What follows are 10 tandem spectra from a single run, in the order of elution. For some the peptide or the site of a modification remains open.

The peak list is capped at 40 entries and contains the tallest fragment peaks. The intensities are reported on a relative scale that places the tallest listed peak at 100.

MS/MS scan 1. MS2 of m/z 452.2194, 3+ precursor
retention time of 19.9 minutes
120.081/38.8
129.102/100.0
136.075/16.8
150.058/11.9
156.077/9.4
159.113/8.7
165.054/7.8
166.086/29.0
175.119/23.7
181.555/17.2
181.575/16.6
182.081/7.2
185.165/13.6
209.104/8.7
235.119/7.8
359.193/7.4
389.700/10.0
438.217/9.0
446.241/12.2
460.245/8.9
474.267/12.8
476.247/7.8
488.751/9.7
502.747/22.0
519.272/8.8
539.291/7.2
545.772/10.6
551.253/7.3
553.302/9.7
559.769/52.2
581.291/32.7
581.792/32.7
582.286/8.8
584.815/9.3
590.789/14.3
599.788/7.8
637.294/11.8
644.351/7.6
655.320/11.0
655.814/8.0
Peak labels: 166.086 (y1); 389.700 (b6++); 502.747 (b8++); 559.769 (b9++); 551.253 (b9-NH3++); 120.081 (immonium F)
Sequence: RHAPRC[Carbamidomethyl]PENAF
Conf.: almost certain, 99%
Formula: C57H87N21O16S; Stretches of unproven order: R1-C6, P7-E8

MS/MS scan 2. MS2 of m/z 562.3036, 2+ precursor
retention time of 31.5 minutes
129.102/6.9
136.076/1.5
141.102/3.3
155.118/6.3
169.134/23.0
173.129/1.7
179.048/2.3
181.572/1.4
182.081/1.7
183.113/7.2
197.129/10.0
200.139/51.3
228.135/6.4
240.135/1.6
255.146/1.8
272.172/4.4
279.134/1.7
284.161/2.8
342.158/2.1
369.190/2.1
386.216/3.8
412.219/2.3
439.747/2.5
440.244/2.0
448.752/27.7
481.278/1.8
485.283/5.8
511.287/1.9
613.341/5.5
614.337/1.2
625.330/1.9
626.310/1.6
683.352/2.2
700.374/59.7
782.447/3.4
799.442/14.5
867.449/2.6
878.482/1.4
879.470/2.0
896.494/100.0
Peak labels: 342.158 (y2); 626.310 (y6); 867.449 (y8); 782.447 (b8); 240.135 (b2-NH3); 481.278 (b4-NH3)
Sequence: KQLQAAAAHW
Conf.: more likely than not, 65%
Competing matches: NIPVSHLSEK, less likely, 5%

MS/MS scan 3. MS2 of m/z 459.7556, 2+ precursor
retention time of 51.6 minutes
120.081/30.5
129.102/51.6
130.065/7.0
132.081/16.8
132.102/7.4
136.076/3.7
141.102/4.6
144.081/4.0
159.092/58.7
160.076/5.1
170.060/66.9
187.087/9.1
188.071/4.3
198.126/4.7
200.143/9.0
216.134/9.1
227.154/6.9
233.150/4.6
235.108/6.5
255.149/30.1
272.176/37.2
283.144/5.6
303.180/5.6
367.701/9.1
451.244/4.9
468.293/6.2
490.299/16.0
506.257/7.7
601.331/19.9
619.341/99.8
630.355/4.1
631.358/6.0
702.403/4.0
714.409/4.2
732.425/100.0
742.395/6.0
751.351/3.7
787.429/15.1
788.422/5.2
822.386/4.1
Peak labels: 132.102 (y1); 233.150 (y2); 490.299 (y4); 619.341 (y5); 732.425 (y6); 601.331 (y5-H2O); 714.409 (y6-H2O); 272.176 (a2); 451.244 (prec-NH3++); 159.092 (immonium W)
Sequence: WIERTTL
Conf.: almost certain, 99%
Formula: C42H67N11O12; Stretches of unproven order: R4-T5

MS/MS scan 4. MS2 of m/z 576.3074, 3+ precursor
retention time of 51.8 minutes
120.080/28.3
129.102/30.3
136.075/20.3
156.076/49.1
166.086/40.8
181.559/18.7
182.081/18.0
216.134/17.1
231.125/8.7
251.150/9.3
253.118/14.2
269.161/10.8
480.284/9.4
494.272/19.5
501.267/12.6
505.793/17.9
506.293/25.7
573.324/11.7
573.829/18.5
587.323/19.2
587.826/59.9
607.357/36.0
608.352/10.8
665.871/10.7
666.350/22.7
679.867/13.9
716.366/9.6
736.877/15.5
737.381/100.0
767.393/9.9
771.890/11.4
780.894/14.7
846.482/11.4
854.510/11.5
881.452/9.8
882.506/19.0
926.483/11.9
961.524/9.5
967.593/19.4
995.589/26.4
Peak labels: 166.086 (y1); 480.284 (y4); 666.350 (y6); 767.393 (y7); 494.272 (b4); 607.357 (b5); 846.482 (b8); 216.134 (a2); 120.080 (immonium F)
Sequence: DKHLIPAANTGESKVF
Conf.: highly likely, 90%
Formula: C77H123N21O24; Stretches of unproven order: D1-L4, P6-A8, G11-E12, S13-V15

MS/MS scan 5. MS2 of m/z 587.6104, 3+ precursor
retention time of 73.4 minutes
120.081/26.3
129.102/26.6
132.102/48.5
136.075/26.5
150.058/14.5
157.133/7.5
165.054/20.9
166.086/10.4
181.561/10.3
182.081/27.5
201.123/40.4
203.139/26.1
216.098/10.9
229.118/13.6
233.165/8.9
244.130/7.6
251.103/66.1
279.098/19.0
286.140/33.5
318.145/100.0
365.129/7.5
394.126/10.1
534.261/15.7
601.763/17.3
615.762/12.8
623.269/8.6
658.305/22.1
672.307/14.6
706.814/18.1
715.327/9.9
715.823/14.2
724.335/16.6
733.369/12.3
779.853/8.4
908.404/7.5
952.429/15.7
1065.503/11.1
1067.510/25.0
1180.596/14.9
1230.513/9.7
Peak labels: 132.102 (y1); 203.139 (y2); 279.098 (b2); 394.126 (b3); 623.269 (b5); 1230.513 (b10); 615.762 (b10++); 672.307 (b11++); 715.823 (b12++); 779.853 (b13++); 706.814 (b12-H2O++); 251.103 (a2); 365.129 (C[Carbamidomethyl]GF internal); 120.081 (immonium F); 136.075 (immonium Y)
Sequence: DYDKTKDC[Carbamidomethyl]GFLSQAL
Conf.: almost certain, 99%
Formula: C76H117N19O27S; Stretches of unproven order: D1-Y2, K4-T5, K6-F10

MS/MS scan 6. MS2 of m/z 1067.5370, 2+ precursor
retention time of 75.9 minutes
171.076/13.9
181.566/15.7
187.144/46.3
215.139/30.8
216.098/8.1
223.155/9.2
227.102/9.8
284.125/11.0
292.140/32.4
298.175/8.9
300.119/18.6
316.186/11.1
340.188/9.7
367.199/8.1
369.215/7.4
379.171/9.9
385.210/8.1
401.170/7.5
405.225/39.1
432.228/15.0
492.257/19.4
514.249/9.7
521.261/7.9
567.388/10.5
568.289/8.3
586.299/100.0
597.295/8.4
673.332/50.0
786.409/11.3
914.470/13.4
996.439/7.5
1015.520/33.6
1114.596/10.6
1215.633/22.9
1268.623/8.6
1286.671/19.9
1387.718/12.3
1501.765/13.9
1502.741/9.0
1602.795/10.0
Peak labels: 432.228 (y3); 586.299 (y5); 673.332 (y6); 786.409 (y7); 914.470 (y8); 1015.520 (y9); 1114.596 (y10); 1215.633 (y11); 1286.671 (y12); 1387.718 (y13); 1501.765 (y14); 1602.795 (y15); 215.139 (b2); 316.186 (b3); 298.175 (b3-H2O); 385.210 (b4-H2O); 514.249 (b5-H2O); 187.144 (a2); 216.098 (TN internal); 292.140 (PGH internal); 379.171 (SPGH internal); 405.225 (PGHI internal)
Sequence: TLTSETNTATVTQLSPGHIY
Conf.: almost certain, 99%
Formula: C92H148N24O34; Stretches of unproven order: T1-L2, S4-E5, P16-G17, H18-Y20

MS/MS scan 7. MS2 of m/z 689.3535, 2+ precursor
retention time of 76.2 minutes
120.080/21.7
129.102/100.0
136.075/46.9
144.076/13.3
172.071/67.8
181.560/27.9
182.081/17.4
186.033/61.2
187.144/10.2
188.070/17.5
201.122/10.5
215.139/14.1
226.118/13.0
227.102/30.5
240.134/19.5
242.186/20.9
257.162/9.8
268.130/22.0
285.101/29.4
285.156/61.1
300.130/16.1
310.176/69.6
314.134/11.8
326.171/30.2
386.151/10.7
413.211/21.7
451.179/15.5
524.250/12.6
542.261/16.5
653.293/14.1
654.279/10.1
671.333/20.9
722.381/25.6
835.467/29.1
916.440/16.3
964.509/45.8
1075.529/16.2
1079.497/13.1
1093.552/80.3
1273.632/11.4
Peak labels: 182.081 (y1); 310.176 (y2); 722.381 (y6); 835.467 (y7); 964.509 (y8); 1093.552 (y9); 172.071 (b2); 285.156 (b3); 268.130 (b3-NH3); 144.076 (a2); 257.162 (a3); 242.186 (IK internal); 300.130 (NNA internal); 413.211 (LNNA internal); 136.075 (immonium Y)
Sequence: NGLEELNNAIKY
Conf.: almost certain, 99%
Formula: C60H96N16O21; Stretches of unproven order: N1-G2, N7-I10

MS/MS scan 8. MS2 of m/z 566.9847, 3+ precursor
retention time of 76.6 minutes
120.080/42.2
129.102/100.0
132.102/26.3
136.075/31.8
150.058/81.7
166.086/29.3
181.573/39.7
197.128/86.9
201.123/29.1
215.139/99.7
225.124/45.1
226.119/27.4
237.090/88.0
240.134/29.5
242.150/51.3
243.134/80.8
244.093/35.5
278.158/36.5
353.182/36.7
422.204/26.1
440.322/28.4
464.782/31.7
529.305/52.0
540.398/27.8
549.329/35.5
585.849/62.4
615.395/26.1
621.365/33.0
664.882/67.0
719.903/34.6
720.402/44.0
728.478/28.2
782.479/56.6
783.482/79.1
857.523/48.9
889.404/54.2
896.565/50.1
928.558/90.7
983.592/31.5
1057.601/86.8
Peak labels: 132.102 (y1); 615.395 (y5); 728.478 (y6); 857.523 (y7); 928.558 (y8); 464.782 (y8++); 1057.601 (y9); 529.305 (y9++); 585.849 (y10++); 621.365 (y11++); 664.882 (y12++); 243.134 (b2); 720.402 (b13++); 242.150 (y2-H2O); 719.903 (y13-H2O++); 225.124 (b2-H2O); 353.182 (b3-H2O); 215.139 (a2)
Sequence: ELQSALEAEIRAKQL
Conf.: almost certain, 99%
Formula: C73H127N21O25; Stretches of unproven order: E1-L2, R11-K13

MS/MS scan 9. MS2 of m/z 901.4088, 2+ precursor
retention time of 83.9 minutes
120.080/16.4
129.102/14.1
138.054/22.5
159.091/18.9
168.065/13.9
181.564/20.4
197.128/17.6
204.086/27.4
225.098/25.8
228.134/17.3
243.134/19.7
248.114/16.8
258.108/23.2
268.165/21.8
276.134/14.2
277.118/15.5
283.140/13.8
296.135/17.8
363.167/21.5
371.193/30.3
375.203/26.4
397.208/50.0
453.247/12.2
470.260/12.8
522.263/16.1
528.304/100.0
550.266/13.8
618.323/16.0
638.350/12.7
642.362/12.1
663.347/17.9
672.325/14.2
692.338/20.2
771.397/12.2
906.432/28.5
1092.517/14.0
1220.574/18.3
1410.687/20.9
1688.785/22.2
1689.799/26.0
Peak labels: 225.098 (b2); 296.135 (b3); 692.338 (b7); 906.432 (b9); 1092.517 (b10); 1220.574 (b11); 363.167 (y3-H2O); 397.208 (PALD internal); 120.080 (immonium F); 159.091 (immonium W)
Sequence: HSAPALDVDWQSNNTF
Conf.: highly likely, 90%
Formula: C79H112N22O27; Stretches of unproven order: H1-S2, P4-D7, V8-D9, S12-F16

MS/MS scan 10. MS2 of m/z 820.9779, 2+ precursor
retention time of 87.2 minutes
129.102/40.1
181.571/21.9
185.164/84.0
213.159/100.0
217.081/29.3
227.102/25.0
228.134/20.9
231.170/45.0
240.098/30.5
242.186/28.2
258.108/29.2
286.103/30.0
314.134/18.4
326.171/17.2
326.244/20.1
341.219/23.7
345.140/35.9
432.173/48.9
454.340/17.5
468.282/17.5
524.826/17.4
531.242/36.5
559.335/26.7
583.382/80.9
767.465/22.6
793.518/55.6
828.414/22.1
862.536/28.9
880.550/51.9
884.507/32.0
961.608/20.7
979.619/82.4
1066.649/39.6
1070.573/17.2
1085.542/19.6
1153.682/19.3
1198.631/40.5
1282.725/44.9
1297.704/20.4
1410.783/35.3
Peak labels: 231.170 (y2); 213.159 (b2); 326.244 (b3); 454.340 (b4); 583.382 (b5); 793.518 (b7); 880.550 (b8); 979.619 (b9); 1066.649 (b10); 1153.682 (b11); 1282.725 (b12); 1410.783 (b13); 341.219 (y3-H2O); 1297.704 (y12-H2O); 862.536 (b8-H2O); 961.608 (b9-H2O); 524.826 (b10-H2O++); 185.164 (a2); 217.081 (SE internal); 227.102 (EP internal); 228.134 (QV internal); 240.098 (EQ-H2O internal); 242.186 (LK internal); 258.108 (EQ internal); 345.140 (SEQ internal); 432.173 (SSEQ internal); 468.282 (LKEP internal)
Sequence: IVLKEPISVSSEQVL
Conf.: almost certain, 99%
Formula: C74H129N17O24; Stretches of unproven order: I1-V2, P6-I7, V14-L15

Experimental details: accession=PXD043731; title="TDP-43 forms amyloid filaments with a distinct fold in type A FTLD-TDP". The analysed material came from Homo sapiens. Proteins were subjected to digestion with chymotrypsin. MS instrument: Orbitrap Eclipse | fragmentation: HCD.